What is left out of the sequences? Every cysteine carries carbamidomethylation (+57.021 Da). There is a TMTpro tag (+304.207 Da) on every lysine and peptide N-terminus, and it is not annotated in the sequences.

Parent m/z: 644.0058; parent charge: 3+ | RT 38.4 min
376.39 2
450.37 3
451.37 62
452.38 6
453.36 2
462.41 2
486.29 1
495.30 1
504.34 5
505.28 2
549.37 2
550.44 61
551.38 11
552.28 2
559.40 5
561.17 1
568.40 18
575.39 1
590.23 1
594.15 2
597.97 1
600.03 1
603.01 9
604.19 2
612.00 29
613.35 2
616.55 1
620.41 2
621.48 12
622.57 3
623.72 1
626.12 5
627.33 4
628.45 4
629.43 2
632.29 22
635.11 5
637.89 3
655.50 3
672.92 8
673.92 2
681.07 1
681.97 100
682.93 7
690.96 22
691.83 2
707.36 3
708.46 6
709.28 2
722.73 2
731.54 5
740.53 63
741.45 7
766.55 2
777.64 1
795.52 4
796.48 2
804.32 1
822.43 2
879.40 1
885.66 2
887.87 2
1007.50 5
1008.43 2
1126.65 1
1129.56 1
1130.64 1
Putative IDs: {"AEN(deam)SDGQQSSAVK": 0.98}
Elemental formula: C67[13C]14H134N18[15N]4O31; Calculated mass: 1928.9936 Da; Precursor error: +1.0 ppm; Share of listed intensity explained: 80%; Cleavages seen: 10 of 12; From protein: MICOS complex subunit Mic25 (Chchd6, D4A7N1); Residues: 100-112; Precursor neutral mass: 1928.996 Da; Residues whose order the peaks leave open: E2-N3, G6-Q7
What each peak is: 376.39 (b1) | 451.37 (y1) | 452.38 (y1 isotope) | 462.41 (y6++) | 504.34 (b7++) | 550.44 (y2) | 551.38 (y2 isotope) | 559.40 (b8-H2O++) | 568.40 (b8++) | 603.01 (b9-H2O++) | 612.00 (b9++) | 620.41 (b3) | 621.48 (y3) | 622.57 (y3 isotope) | 655.50 (b10++) | 681.97 (b11-H2O++) | 690.96 (b11++) | 707.36 (b4) | 708.46 (y4) | 709.28 (y4 isotope) | 731.54 (b12-H2O++) | 740.53 (b12++) | 795.52 (y5) | 796.48 (y5 isotope) | 822.43 (b5) | 1007.50 (b7) | 1008.43 (b7 isotope)

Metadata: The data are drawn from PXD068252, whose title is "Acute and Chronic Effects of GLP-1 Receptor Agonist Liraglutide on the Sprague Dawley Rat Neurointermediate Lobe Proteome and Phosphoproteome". Source species: Rattus norvegicus. Study of how the GLP-1 receptor agonist liraglutide changes the proteome and phosphoproteome of the rat neurointermediate lobe of the pituitary. Male and female rats received liraglutide or saline vehicle, either once (4 h) or daily for 14 days. Samples were TMT-labelled, pooled and fractionated. Conditions of this sample: material: neurointermediate lobe of pituitary; strain: Sprague Dawley; fraction: 10. enzyme=trypsin. For these measurements the instrument was Orbitrap Fusion Lumos and fragmentation was done by CID. Fragment m/z values are accurate only to about 0.5.